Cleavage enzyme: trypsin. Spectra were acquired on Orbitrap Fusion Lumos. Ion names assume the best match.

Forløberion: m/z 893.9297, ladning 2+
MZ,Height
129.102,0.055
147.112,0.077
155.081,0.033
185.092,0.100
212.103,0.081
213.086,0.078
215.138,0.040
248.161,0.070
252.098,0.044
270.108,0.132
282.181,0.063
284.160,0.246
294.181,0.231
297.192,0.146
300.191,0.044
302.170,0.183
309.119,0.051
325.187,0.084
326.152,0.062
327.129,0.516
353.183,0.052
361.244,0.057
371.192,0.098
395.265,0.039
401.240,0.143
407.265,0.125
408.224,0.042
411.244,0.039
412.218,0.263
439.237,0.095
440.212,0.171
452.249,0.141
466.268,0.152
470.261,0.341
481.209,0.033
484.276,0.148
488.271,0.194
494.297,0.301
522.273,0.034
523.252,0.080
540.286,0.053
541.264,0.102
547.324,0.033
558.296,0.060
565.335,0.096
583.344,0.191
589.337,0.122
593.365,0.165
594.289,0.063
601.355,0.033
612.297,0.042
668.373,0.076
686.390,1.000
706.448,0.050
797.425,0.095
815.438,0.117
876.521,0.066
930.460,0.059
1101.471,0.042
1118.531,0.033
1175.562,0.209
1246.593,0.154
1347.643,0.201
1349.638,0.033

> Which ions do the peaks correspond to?
147.112 y1, 248.161 y2, 361.244 y3, 589.337 y5, 686.390 y6, 815.438 y7, 930.460 y8, 1118.531 y10, 1175.562 y11, 1246.593 y12, 1347.643 y13, 213.086 b2, 270.108 b3, 327.129 b4, 440.212 b5, 541.264 b6, 612.297 b7, 1101.471 b12, 129.102 y1-18, 668.373 y6-18, 797.425 y7-18, 252.098 b3-18, 309.119 b4-18, 523.252 b6-18, 594.289 b7-18, 185.092 a2, 412.218 a5, 155.081 internal PG, 212.103 internal PGG, 215.138 internal IT, 325.187 internal PGGI, 326.152 internal PPM, 439.237 internal PPML, 540.286 internal PPMLT

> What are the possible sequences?
DPGGITAGSTDEPPMLTK [0.99]

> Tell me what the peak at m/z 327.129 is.
m/z 327.129 is identified as b4, representing the first 4 residues (DPGG), charge 1+.

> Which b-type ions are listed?
b2, b3, b4, b5, b6, b7 and b12.

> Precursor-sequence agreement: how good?
Against the calculated m/z of 893.9300, the error is -0.4 ppm.